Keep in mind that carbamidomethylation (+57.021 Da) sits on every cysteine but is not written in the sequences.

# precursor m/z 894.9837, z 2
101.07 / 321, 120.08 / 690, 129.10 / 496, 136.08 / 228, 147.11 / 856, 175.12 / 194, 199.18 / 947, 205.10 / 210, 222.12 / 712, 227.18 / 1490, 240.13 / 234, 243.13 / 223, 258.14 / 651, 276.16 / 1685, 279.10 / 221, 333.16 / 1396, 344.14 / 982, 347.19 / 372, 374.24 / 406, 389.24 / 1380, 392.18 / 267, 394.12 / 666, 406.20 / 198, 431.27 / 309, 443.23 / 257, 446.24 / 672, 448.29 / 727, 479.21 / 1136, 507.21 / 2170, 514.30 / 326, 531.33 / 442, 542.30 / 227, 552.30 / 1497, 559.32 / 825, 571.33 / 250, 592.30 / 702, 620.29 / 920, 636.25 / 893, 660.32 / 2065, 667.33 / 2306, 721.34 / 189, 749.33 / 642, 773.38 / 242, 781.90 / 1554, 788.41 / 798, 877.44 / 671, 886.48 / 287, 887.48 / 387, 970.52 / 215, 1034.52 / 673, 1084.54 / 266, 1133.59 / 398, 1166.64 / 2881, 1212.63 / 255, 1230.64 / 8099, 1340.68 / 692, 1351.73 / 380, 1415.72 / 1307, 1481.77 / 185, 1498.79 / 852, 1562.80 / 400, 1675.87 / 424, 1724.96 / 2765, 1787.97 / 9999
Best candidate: LLFGQPVM[+15.9949]VKPSEAEK (99%)
PTMs: oxidation on M8 | Molecular formula: C81H133N19O24S | Share of listed intensity explained: 52% | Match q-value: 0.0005 | Stretches of unproven order: P11-E13
Annotation: 1230.64 = y11, 1166.64 = y11-CH4SO, 660.32 = y6, 276.16 = y2, 781.90 = y14++, 227.18 = b2, 333.16 = internal FGQ, 1415.72 = y13, 199.18 = a2, 147.11 = y1, 1498.79 = y14-CH4SO, 559.32 = b5, 788.41 = y7, 1340.68 = y12-H2O, 120.08 = F immonium, 1034.52 = y9, 446.24 = internal LFGQ, 258.14 = y2-H2O, 129.10 = y1-H2O, 531.33 = a5, 1675.87 = y15, 374.24 = b3, 1562.80 = y14, 1133.59 = y10, 887.48 = y8, 347.19 = y3, 101.07 = Q immonium, 431.27 = b4, 886.48 = parent-NH3++, 443.23 = internal PVM[+15.9949]V, 1212.63 = y11-H2O, 571.33 = internal PVM[+15.9949]VK, 773.38 = y14-NH3++, 542.30 = b5-NH3, 970.52 = y9-CH4SO

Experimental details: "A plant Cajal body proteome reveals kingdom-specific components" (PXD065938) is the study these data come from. The specimen is from Nicotiana benthamiana. Recorded for this sample: material: leaf nuclear fractions and isolated Cajal bodies; extract: fluorescence-activated sorted nuclei and particles, crosslink reversed; method: label-free, Orbitrap Exploris 480, top20 HCD; pooled peak list. The peptides come from proteins digested with trypsin. Where isotope peaks gave a fragment's charge, it was converted to its singly charged m/z.